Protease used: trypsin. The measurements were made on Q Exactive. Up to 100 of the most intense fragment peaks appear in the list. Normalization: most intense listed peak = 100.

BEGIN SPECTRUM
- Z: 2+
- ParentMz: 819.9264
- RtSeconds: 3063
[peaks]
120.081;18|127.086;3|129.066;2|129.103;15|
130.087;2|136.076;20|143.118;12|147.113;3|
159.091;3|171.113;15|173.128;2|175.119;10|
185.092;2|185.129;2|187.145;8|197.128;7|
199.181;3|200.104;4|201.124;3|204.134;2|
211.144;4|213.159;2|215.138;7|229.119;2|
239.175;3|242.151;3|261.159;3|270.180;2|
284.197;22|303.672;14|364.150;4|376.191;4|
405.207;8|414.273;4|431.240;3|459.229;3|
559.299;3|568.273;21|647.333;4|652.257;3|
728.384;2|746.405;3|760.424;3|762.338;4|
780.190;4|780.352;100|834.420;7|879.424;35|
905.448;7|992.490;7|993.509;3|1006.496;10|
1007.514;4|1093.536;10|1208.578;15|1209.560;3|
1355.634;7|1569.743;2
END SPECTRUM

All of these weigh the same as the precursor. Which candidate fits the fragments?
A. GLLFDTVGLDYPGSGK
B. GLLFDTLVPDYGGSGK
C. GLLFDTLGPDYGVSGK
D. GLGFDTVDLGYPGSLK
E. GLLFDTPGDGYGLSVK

The answer is B.

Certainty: 99%
Fragment assignments: Imm-F at 120.081, y1-H2O at 129.103, y1-NH3 at 130.087, Imm-Y at 136.076, a2 at 143.118, y1 at 147.113, b2 at 171.113, internal TL-CO at 187.145, internal VP at 197.128, y2 at 204.134, internal LV at 213.159, internal TL at 215.138, internal LF at 261.159, b3 at 284.197, internal FDT at 364.150, y5 at 405.207, y6 at 568.273, b6 at 647.333, b7 at 760.424, y8-H2O at 762.338, y8 at 780.352, y9 at 879.424, y10 at 992.490, y11 at 1093.536, y12 at 1208.578, y13 at 1355.634